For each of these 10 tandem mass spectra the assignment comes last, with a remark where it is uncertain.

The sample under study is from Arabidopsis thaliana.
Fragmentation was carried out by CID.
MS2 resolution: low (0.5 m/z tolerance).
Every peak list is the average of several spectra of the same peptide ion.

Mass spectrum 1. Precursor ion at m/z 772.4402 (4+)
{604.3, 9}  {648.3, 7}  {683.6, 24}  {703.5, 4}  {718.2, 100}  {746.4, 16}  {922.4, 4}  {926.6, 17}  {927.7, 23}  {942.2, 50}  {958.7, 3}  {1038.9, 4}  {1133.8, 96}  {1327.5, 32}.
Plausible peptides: {"[iTRAQ8plex]-IDDK[iTRAQ8plex]WVTDSDVIVGILEEK[iTRAQ8plex]": "possible"}
What each peak is:
{604.3, 9} [none]  {648.3, 7} [b3]  {683.6, 24} [b6 2+]  {703.5, 4} [none]  {718.2, 100} [none]  {746.4, 16} [none]  {922.4, 4} [none]  {926.6, 17} [none]  {927.7, 23} [none]  {942.2, 50} [b11 2+]  {958.7, 3} [none]  {1038.9, 4} [b13-H2O 2+]  {1133.8, 96} [none]  {1327.5, 32} [none].

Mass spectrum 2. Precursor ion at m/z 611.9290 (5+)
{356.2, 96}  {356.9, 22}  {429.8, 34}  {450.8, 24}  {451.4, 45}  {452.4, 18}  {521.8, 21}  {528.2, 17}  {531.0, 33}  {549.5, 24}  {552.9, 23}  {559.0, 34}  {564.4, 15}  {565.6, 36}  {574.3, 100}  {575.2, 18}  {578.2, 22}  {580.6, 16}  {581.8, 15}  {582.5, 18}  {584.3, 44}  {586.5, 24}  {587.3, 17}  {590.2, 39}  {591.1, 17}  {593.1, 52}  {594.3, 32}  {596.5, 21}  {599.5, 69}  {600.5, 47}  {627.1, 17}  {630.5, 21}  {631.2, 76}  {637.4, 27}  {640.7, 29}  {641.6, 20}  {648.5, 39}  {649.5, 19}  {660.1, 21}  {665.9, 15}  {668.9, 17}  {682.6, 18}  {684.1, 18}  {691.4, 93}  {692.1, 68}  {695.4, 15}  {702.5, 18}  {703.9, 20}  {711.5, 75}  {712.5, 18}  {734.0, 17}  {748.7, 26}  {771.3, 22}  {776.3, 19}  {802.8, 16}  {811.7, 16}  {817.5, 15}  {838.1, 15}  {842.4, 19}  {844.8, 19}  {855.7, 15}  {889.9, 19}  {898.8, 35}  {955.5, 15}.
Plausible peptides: {"[iTRAQ8plex]-MLVYQDLLTGDELLSDSFPYK[iTRAQ8plex]": "confident"}
Elemental formula: C126[13C]14H219N29[15N]2O42S
What each peak is:
{356.2, 96} [none]  {356.9, 22} [none]  {429.8, 34} [y4 2+]  {450.8, 24} [none]  {451.4, 45} [y1]  {452.4, 18} [y1 isotope]  {521.8, 21} [none]  {528.2, 17} [none]  {531.0, 33} [y6 2+]  {549.5, 24} [b2]  {552.9, 23} [none]  {559.0, 34} [none]  {564.4, 15} [none]  {565.6, 36} [none]  {574.3, 100} [none]  {575.2, 18} [none]  {578.2, 22} [none]  {580.6, 16} [none]  {581.8, 15} [none]  {582.5, 18} [none]  {584.3, 44} [none]  {586.5, 24} [none]  {587.3, 17} [none]  {590.2, 39} [none]  {591.1, 17} [none]  {593.1, 52} [none]  {594.3, 32} [none]  {596.5, 21} [none]  {599.5, 69} [none]  {600.5, 47} [none]  {627.1, 17} [none]  {630.5, 21} [b3-H2O]  {631.2, 76} [y8 2+]  {637.4, 27} [none]  {640.7, 29} [none]  {641.6, 20} [none]  {648.5, 39} [b3]  {649.5, 19} [b3 isotope]  {660.1, 21} [none]  {665.9, 15} [none]  {668.9, 17} [none]  {682.6, 18} [none]  {684.1, 18} [none]  {691.4, 93} [none]  {692.1, 68} [none]  {695.4, 15} [none]  {702.5, 18} [none]  {703.9, 20} [none]  {711.5, 75} [y3]  {712.5, 18} [y3 isotope]  {734.0, 17} [none]  {748.7, 26} [none]  {771.3, 22} [none]  {776.3, 19} [none]  {802.8, 16} [none]  {811.7, 16} [none]  {817.5, 15} [none]  {838.1, 15} [y12 2+]  {842.4, 19} [none]  {844.8, 19} [none]  {855.7, 15} [none]  {889.9, 19} [none]  {898.8, 35} [b13 2+]  {955.5, 15} [none].

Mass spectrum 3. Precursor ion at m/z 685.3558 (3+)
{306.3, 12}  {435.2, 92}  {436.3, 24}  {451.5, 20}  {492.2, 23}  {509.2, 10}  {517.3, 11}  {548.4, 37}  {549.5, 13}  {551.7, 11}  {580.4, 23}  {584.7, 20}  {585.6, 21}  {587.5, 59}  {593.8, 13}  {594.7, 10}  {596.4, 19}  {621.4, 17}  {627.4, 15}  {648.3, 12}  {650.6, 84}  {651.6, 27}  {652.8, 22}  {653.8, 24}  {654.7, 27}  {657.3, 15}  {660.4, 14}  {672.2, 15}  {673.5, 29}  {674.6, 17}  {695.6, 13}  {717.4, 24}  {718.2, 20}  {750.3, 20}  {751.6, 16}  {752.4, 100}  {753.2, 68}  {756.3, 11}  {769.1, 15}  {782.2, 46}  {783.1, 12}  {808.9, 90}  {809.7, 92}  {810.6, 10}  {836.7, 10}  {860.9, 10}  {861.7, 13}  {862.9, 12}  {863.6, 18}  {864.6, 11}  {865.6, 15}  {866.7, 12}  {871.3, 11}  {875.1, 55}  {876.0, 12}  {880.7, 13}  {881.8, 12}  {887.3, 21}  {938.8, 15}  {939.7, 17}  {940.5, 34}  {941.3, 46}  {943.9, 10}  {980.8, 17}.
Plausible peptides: {"[iTRAQ8plex]-SLSVGAAETALEEWMR": "probable"}
Elemental formula: C82[13C]7H144N23[15N]O29S; Protein match: Pentatricopeptide repeat-containing protein At5g46580, chloroplastic (At5g46580, Q9LS25); Species: Arabidopsis thaliana
What each peak is:
{306.3, 12} [y2]  {435.2, 92} [none]  {436.3, 24} [none]  {451.5, 20} [none]  {492.2, 23} [y3]  {509.2, 10} [none]  {517.3, 11} [none]  {548.4, 37} [none]  {549.5, 13} [none]  {551.7, 11} [none]  {580.4, 23} [none]  {584.7, 20} [none]  {585.6, 21} [none]  {587.5, 59} [b10-H2O 2+]  {593.8, 13} [none]  {594.7, 10} [none]  {596.4, 19} [b10 2+]  {621.4, 17} [y4]  {627.4, 15} [none]  {648.3, 12} [none]  {650.6, 84} [none]  {651.6, 27} [none]  {652.8, 22} [none]  {653.8, 24} [y11 2+]  {654.7, 27} [none]  {657.3, 15} [none]  {660.4, 14} [none]  {672.2, 15} [none]  {673.5, 29} [b4-H2O or y12-H2O 2+]  {674.6, 17} [none]  {695.6, 13} [none]  {717.4, 24} [b12 2+]  {718.2, 20} [none]  {750.3, 20} [y5]  {751.6, 16} [none]  {752.4, 100} [none]  {753.2, 68} [none]  {756.3, 11} [none]  {769.1, 15} [none]  {782.2, 46} [b13 2+]  {783.1, 12} [none]  {808.9, 90} [none]  {809.7, 92} [none]  {810.6, 10} [none]  {836.7, 10} [none]  {860.9, 10} [none]  {861.7, 13} [none]  {862.9, 12} [none]  {863.6, 18} [y6]  {864.6, 11} [y6 isotope]  {865.6, 15} [none]  {866.7, 12} [none]  {871.3, 11} [none]  {875.1, 55} [b14 2+]  {876.0, 12} [none]  {880.7, 13} [none]  {881.8, 12} [none]  {887.3, 21} [none]  {938.8, 15} [none]  {939.7, 17} [none]  {940.5, 34} [b15 2+]  {941.3, 46} [none]  {943.9, 10} [none]  {980.8, 17} [none].

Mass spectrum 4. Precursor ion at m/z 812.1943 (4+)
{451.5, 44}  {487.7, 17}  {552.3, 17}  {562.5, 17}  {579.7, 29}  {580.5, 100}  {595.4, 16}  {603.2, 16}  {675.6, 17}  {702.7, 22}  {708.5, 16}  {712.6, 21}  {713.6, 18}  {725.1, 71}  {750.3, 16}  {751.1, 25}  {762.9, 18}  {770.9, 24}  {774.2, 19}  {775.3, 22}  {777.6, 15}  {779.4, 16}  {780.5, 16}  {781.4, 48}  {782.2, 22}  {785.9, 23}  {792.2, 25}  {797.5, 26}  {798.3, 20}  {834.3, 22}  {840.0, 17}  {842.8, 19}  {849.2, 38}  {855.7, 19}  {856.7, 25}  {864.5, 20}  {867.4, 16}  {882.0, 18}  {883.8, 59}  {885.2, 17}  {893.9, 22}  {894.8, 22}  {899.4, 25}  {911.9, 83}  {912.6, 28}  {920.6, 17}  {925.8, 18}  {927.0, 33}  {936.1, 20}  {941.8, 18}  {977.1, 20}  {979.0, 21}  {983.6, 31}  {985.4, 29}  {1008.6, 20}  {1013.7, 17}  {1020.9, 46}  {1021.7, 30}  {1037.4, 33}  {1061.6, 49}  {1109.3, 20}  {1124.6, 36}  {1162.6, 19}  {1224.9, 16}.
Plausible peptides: {"[iTRAQ8plex]-LEQ[Deamidated]VFSDPQVLNFFANPTITVEK[iTRAQ8plex]": "probable", "[iTRAQ8plex]-LEQVFSDPQ[Deamidated]VLNFFANPTITVEK[iTRAQ8plex]": "unlikely"}
Elemental formula: C136[13C]14H233N33[15N]2O44; Protein match: ATP synthase subunit delta, chloroplastic (ATPD, Q9SSS9); Species: Arabidopsis thaliana
What each peak is (top candidate):
{451.5, 44} [y1]  {487.7, 17} [none]  {552.3, 17} [none]  {562.5, 17} [none]  {579.7, 29} [none]  {580.5, 100} [y2]  {595.4, 16} [none]  {603.2, 16} [none]  {675.6, 17} [none]  {702.7, 22} [none]  {708.5, 16} [none]  {712.6, 21} [none]  {713.6, 18} [none]  {725.1, 71} [none]  {750.3, 16} [none]  {751.1, 25} [none]  {762.9, 18} [none]  {770.9, 24} [none]  {774.2, 19} [none]  {775.3, 22} [none]  {777.6, 15} [none]  {779.4, 16} [none]  {780.5, 16} [none]  {781.4, 48} [b11 2+]  {782.2, 22} [none]  {785.9, 23} [none]  {792.2, 25} [none]  {797.5, 26} [none]  {798.3, 20} [none]  {834.3, 22} [none]  {840.0, 17} [none]  {842.8, 19} [none]  {849.2, 38} [none]  {855.7, 19} [none]  {856.7, 25} [none]  {864.5, 20} [none]  {867.4, 16} [none]  {882.0, 18} [none]  {883.8, 59} [none]  {885.2, 17} [none]  {893.9, 22} [none]  {894.8, 22} [none]  {899.4, 25} [none]  {911.9, 83} [b13 2+]  {912.6, 28} [none]  {920.6, 17} [none]  {925.8, 18} [none]  {927.0, 33} [none]  {936.1, 20} [none]  {941.8, 18} [none]  {977.1, 20} [none]  {979.0, 21} [none]  {983.6, 31} [none]  {985.4, 29} [none]  {1008.6, 20} [none]  {1013.7, 17} [none]  {1020.9, 46} [b15 2+]  {1021.7, 30} [none]  {1037.4, 33} [none]  {1061.6, 49} [y16 2+]  {1109.3, 20} [none]  {1124.6, 36} [b7]  {1162.6, 19} [y18 2+]  {1224.9, 16} [b19-H2O 2+].

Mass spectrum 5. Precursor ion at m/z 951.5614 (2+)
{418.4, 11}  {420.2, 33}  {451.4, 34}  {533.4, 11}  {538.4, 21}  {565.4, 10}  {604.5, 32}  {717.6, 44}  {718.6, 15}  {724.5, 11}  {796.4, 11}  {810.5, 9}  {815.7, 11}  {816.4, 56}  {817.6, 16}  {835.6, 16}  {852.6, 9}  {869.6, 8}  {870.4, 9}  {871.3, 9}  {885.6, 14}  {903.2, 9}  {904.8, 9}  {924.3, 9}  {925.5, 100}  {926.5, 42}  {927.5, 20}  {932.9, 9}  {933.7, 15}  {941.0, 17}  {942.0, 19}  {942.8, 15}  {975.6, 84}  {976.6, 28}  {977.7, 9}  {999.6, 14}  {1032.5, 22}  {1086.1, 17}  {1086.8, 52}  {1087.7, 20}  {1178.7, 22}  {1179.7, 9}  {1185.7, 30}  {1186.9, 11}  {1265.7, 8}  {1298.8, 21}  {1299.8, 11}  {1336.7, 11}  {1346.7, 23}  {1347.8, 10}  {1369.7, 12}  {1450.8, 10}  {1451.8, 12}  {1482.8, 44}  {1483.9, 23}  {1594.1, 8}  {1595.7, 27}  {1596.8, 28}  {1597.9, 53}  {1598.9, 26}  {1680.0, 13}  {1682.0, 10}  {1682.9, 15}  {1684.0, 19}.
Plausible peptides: {"[iTRAQ8plex]-DLALVSFQSVSK[iTRAQ8plex]": "confident"}
Elemental formula: C72[13C]14H144N20[15N]2O25; Protein match: Alanine aminotransferase 1, mitochondrial (ALAAT1, F4I7I0); Species: Arabidopsis thaliana
What each peak is:
{418.4, 11} [none]  {420.2, 33} [b1]  {451.4, 34} [y1]  {533.4, 11} [b2]  {538.4, 21} [y2]  {565.4, 10} [none]  {604.5, 32} [b3]  {717.6, 44} [b4]  {718.6, 15} [b4 isotope]  {724.5, 11} [y4]  {796.4, 11} [none]  {810.5, 9} [none]  {815.7, 11} [none]  {816.4, 56} [b5]  {817.6, 16} [b5 isotope]  {835.6, 16} [y5-NH3]  {852.6, 9} [y5]  {869.6, 8} [none]  {870.4, 9} [none]  {871.3, 9} [none]  {885.6, 14} [b6-H2O]  {903.2, 9} [none]  {904.8, 9} [none]  {924.3, 9} [none]  {925.5, 100} [none]  {926.5, 42} [none]  {927.5, 20} [none]  {932.9, 9} [none]  {933.7, 15} [none]  {941.0, 17} [none]  {942.0, 19} [none]  {942.8, 15} [none]  {975.6, 84} [none]  {976.6, 28} [none]  {977.7, 9} [none]  {999.6, 14} [y6]  {1032.5, 22} [b7-H2O]  {1086.1, 17} [none]  {1086.8, 52} [y7]  {1087.7, 20} [y7 isotope]  {1178.7, 22} [b8]  {1179.7, 9} [b8 isotope]  {1185.7, 30} [y8]  {1186.9, 11} [none]  {1265.7, 8} [b9]  {1298.8, 21} [y9]  {1299.8, 11} [y9 isotope]  {1336.7, 11} [none]  {1346.7, 23} [b10-H2O]  {1347.8, 10} [none]  {1369.7, 12} [y10]  {1450.8, 10} [none]  {1451.8, 12} [b11]  {1482.8, 44} [y11]  {1483.9, 23} [y11 isotope]  {1594.1, 8} [none]  {1595.7, 27} [none]  {1596.8, 28} [none]  {1597.9, 53} [none]  {1598.9, 26} [none]  {1680.0, 13} [none]  {1682.0, 10} [none]  {1682.9, 15} [none]  {1684.0, 19} [none].

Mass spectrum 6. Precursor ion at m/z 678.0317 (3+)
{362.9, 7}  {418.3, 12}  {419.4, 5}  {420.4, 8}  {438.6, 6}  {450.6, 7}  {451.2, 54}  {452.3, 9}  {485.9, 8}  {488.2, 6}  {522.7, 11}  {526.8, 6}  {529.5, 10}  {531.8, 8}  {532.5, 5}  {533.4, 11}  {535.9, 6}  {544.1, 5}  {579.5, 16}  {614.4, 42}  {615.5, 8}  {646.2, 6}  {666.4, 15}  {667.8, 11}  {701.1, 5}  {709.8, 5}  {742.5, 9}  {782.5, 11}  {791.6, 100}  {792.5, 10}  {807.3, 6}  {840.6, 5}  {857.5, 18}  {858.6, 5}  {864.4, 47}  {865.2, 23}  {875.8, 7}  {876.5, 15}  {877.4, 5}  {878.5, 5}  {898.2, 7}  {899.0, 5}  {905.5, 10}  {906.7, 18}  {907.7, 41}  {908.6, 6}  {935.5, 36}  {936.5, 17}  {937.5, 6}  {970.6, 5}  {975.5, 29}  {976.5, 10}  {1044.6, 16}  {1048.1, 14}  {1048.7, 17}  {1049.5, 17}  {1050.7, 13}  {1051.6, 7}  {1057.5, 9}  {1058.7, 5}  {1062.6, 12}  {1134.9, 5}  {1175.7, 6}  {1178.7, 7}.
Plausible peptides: {"[iTRAQ8plex]-DIGGNDVSLDQYK[iTRAQ8plex]": "confident"}
Elemental formula: C74[13C]14H142N22[15N]2O30; Protein match: Probable glutathione peroxidase 2 (GPX2, O04922); Species: Arabidopsis thaliana
What each peak is:
{362.9, 7} [none]  {418.3, 12} [none]  {419.4, 5} [none]  {420.4, 8} [none]  {438.6, 6} [none]  {450.6, 7} [none]  {451.2, 54} [y1]  {452.3, 9} [y1 isotope]  {485.9, 8} [y5 2+]  {488.2, 6} [none]  {522.7, 11} [none]  {526.8, 6} [none]  {529.5, 10} [y6 2+]  {531.8, 8} [b8 2+]  {532.5, 5} [none]  {533.4, 11} [b2]  {535.9, 6} [none]  {544.1, 5} [none]  {579.5, 16} [none]  {614.4, 42} [y2]  {615.5, 8} [y2 isotope]  {646.2, 6} [none]  {666.4, 15} [none]  {667.8, 11} [none]  {701.1, 5} [none]  {709.8, 5} [none]  {742.5, 9} [y3]  {782.5, 11} [b12-H2O 2+]  {791.6, 100} [b12 2+]  {792.5, 10} [none]  {807.3, 6} [none]  {840.6, 5} [none]  {857.5, 18} [y4]  {858.6, 5} [y4 isotope]  {864.4, 47} [none]  {865.2, 23} [none]  {875.8, 7} [none]  {876.5, 15} [b6]  {877.4, 5} [b6 isotope]  {878.5, 5} [none]  {898.2, 7} [none]  {899.0, 5} [none]  {905.5, 10} [none]  {906.7, 18} [none]  {907.7, 41} [none]  {908.6, 6} [none]  {935.5, 36} [none]  {936.5, 17} [none]  {937.5, 6} [none]  {970.6, 5} [y5]  {975.5, 29} [b7]  {976.5, 10} [b7 isotope]  {1044.6, 16} [b8-H2O]  {1048.1, 14} [none]  {1048.7, 17} [none]  {1049.5, 17} [none]  {1050.7, 13} [none]  {1051.6, 7} [none]  {1057.5, 9} [none]  {1058.7, 5} [none]  {1062.6, 12} [b8]  {1134.9, 5} [none]  {1175.7, 6} [b9]  {1178.7, 7} [none].

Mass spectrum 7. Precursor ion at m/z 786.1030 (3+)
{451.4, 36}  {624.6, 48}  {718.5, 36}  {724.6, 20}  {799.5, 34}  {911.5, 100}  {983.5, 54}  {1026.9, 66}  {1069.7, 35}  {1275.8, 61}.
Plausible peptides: {"[iTRAQ8plex]-FC[Carbamidomethyl]VQ[Deamidated]AAVGHPLTVYGK[iTRAQ8plex]": "possible"}
What each peak is:
{451.4, 36} [y1]  {624.6, 48} [none]  {718.5, 36} [none]  {724.6, 20} [none]  {799.5, 34} [none]  {911.5, 100} [b5]  {983.5, 54} [none]  {1026.9, 66} [none]  {1069.7, 35} [none]  {1275.8, 61} [y9 or b9].

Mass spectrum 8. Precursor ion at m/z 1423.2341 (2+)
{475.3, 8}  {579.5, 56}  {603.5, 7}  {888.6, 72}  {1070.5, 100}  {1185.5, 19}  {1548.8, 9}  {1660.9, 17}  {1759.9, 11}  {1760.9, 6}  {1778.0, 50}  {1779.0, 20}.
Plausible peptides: {"[iTRAQ8plex]-GLAGGLNGLNSSAMIDGGDFDGAK[iTRAQ8plex]": "possible"}
What each peak is:
{475.3, 8} [b2]  {579.5, 56} [y3]  {603.5, 7} [b4]  {888.6, 72} [none]  {1070.5, 100} [y8]  {1185.5, 19} [y9]  {1548.8, 9} [none]  {1660.9, 17} [b15]  {1759.9, 11} [none]  {1760.9, 6} [none]  {1778.0, 50} [none]  {1779.0, 20} [none].

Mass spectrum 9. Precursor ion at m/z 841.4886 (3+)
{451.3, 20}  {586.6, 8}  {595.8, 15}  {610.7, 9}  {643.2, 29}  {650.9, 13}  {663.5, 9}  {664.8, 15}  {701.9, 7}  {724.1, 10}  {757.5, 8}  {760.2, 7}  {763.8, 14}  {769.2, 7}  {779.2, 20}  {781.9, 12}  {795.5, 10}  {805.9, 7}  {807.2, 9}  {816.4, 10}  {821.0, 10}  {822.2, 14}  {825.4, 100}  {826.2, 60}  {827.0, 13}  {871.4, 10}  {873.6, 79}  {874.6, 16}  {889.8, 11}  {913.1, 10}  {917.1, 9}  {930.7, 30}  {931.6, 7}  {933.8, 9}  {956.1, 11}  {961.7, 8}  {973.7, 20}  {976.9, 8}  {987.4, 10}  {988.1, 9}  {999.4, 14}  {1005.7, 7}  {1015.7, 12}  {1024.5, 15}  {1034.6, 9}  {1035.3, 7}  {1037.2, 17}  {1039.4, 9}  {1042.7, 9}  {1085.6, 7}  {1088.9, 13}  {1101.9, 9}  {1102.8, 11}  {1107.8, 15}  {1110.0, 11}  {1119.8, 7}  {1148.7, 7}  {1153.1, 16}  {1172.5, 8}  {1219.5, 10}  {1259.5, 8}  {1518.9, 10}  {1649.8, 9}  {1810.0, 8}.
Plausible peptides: {"[iTRAQ8plex]-DIQWLQTITN[Deamidated]MPILVK[iTRAQ8plex]": "probable", "[iTRAQ8plex]-DIQWLQ[Deamidated]TITNMPILVK[iTRAQ8plex]": "unlikely"}
Elemental formula: C102[13C]14H192N26[15N]2O31S; Protein match: Glycolate oxidase 2 (GLO2, Q9LRS0); Species: Arabidopsis thaliana
What each peak is (top candidate):
{451.3, 20} [y1]  {586.6, 8} [none]  {595.8, 15} [none]  {610.7, 9} [y8 2+]  {643.2, 29} [none]  {650.9, 13} [none]  {663.5, 9} [y3]  {664.8, 15} [none]  {701.9, 7} [none]  {724.1, 10} [none]  {757.5, 8} [none]  {760.2, 7} [b10 2+]  {763.8, 14} [none]  {769.2, 7} [none]  {779.2, 20} [none]  {781.9, 12} [y11 2+]  {795.5, 10} [none]  {805.9, 7} [none]  {807.2, 9} [none]  {816.4, 10} [b11-H2O 2+]  {821.0, 10} [none]  {822.2, 14} [none]  {825.4, 100} [b11 2+]  {826.2, 60} [none]  {827.0, 13} [none]  {871.4, 10} [none]  {873.6, 79} [y5]  {874.6, 16} [y5 isotope]  {889.8, 11} [none]  {913.1, 10} [none]  {917.1, 9} [none]  {930.7, 30} [b13 2+]  {931.6, 7} [none]  {933.8, 9} [none]  {956.1, 11} [none]  {961.7, 8} [none]  {973.7, 20} [none]  {976.9, 8} [none]  {987.4, 10} [b14 2+ or y14-NH3 2+]  {988.1, 9} [none]  {999.4, 14} [none]  {1005.7, 7} [none]  {1015.7, 12} [none]  {1024.5, 15} [none]  {1034.6, 9} [none]  {1035.3, 7} [none]  {1037.2, 17} [none]  {1039.4, 9} [none]  {1042.7, 9} [none]  {1085.6, 7} [none]  {1088.9, 13} [none]  {1101.9, 9} [none]  {1102.8, 11} [none]  {1107.8, 15} [none]  {1110.0, 11} [none]  {1119.8, 7} [y7]  {1148.7, 7} [none]  {1153.1, 16} [none]  {1172.5, 8} [none]  {1219.5, 10} [none]  {1259.5, 8} [none]  {1518.9, 10} [b10]  {1649.8, 9} [b11]  {1810.0, 8} [none].

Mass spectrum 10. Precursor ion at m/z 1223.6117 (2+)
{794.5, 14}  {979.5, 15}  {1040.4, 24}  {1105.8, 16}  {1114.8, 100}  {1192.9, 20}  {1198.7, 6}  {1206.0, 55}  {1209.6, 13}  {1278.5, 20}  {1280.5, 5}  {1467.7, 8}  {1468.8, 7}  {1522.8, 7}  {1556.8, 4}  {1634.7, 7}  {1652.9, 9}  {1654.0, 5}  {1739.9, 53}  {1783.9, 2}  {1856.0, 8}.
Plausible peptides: {"[iTRAQ8plex]-GMVDSVFQAPMGTGTHHAVLS": "probable"}
Elemental formula: C99[13C]7H168N29[15N]O32S2; Protein match: Ribulose bisphosphate carboxylase/oxygenase activase, chloroplastic (RCA, P10896); Species: Arabidopsis thaliana
What each peak is:
{794.5, 14} [b5]  {979.5, 15} [y10]  {1040.4, 24} [b7]  {1105.8, 16} [b19-H2O 2+]  {1114.8, 100} [b19 2+]  {1192.9, 20} [none]  {1198.7, 6} [none]  {1206.0, 55} [none]  {1209.6, 13} [none]  {1278.5, 20} [y13]  {1280.5, 5} [none]  {1467.7, 8} [b11]  {1468.8, 7} [b11 isotope]  {1522.8, 7} [none]  {1556.8, 4} [none]  {1634.7, 7} [y16-H2O]  {1652.9, 9} [y16]  {1654.0, 5} [y16 isotope]  {1739.9, 53} [y17]  {1783.9, 2} [b15]  {1856.0, 8} [none].